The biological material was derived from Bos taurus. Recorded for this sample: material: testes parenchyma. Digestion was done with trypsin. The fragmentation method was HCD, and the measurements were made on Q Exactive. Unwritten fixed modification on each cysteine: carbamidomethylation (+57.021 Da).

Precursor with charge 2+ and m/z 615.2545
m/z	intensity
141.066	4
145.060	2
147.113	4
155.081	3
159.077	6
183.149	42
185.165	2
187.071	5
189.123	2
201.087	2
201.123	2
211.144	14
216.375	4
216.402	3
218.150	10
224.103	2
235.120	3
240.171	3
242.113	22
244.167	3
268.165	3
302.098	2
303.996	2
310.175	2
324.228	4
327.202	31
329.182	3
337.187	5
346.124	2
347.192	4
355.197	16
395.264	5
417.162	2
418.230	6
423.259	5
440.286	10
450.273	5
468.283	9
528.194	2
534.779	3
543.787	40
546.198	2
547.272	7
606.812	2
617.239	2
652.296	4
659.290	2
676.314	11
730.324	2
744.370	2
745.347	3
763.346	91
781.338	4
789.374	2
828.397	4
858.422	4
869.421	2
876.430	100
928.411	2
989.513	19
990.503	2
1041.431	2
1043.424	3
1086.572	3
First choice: GEDFESMDATK
Confidence in the match: 90%
Modifications: none
Elemental formula: C50H76N12O22S
Calculated monoisotopic mass: 1228.4918 Da
Source protein: Endoplasmic reticulum resident protein 27 (ERP27, Q32L47)
Location: 120-130
Protein's organism: Bos taurus
Neutral mass: 1228.494 Da
Explained peaks:
147.113: y1
159.077: a2
187.071: b2
302.098: b3
652.296: y6
781.338: y7
928.411: y8
1043.424: y9
Further peaks fit a co-eluting peptide: SGPILSEEAEAK/2 at m/z 615.81, with b2 145.060, y2 218.150, b3 242.113, y3 347.192, b4 355.197, y4 418.230, b5 468.283, y5 547.272, y6 676.314, y7 763.346, y8 876.430, y9 989.513, y10 1086.572